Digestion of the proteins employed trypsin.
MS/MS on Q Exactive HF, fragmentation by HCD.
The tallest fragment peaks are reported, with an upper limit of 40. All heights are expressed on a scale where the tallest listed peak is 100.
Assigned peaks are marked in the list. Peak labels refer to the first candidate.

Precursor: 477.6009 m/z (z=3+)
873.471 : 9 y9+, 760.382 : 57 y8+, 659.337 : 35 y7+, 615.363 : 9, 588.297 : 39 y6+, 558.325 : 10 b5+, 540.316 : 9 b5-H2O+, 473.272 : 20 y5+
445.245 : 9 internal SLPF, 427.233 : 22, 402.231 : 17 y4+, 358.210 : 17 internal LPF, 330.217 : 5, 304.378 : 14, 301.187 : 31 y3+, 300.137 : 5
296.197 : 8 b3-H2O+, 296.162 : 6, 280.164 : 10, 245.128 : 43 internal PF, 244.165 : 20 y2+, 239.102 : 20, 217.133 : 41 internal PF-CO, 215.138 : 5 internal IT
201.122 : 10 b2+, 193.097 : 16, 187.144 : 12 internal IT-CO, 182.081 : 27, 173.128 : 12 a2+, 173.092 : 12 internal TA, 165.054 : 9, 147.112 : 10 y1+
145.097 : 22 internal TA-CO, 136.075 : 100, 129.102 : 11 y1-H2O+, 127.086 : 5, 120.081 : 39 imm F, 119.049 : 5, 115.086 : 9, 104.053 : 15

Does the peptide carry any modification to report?
Modifications to report: none.

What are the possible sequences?
ISLPFITADATGPK
Chance of being right: 99%